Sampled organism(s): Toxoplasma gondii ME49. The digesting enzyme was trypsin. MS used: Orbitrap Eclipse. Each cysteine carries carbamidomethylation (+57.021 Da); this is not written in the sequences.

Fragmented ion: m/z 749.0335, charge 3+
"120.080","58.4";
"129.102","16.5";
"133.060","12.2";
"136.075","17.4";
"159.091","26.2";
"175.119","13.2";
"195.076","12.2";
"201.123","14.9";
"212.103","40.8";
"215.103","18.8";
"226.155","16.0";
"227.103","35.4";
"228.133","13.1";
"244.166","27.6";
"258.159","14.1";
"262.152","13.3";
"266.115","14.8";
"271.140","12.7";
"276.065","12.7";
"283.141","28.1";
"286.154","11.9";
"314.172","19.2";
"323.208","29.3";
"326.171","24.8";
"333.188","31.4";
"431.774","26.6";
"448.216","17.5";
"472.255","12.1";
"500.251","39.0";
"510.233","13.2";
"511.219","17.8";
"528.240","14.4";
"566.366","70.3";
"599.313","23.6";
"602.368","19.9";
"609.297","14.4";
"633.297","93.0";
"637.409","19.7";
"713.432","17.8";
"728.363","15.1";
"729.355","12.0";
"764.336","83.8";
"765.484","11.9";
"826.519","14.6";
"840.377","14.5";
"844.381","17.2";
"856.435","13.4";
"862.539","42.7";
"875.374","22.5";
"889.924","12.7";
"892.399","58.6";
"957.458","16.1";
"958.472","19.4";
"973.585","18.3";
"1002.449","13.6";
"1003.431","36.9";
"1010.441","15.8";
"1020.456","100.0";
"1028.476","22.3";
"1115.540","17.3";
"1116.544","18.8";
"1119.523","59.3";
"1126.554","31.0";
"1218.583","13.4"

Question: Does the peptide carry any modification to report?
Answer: Modifications to report: none.

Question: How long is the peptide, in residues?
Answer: Length: 21 residues.

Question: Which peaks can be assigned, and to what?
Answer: 159.091 -> imm(W), 175.119 -> y_1, 215.103 -> b_2, 228.133 -> internal VQ, 258.159 -> internal VW-CO, 262.152 -> y_2, 271.140 -> internal GNV, 286.154 -> internal VW, 314.172 -> b_3, 333.188 -> y_3, 448.216 -> y_4, 472.255 -> a_4, 500.251 -> b_4, 633.297 -> y_6, 728.363 -> b_6, 764.336 -> y_7, 875.374 -> y_8-NH3, 892.399 -> y_8, 957.458 -> y_18-H2O 2+, 1002.449 -> y_9-H2O, 1003.431 -> y_9-NH3, 1020.456 -> y_9, 1119.523 -> y_10, 1126.554 -> b_11, 1218.583 -> y_11

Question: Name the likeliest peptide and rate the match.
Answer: VDVWVEGAGNVVQQMGQDASR (99%)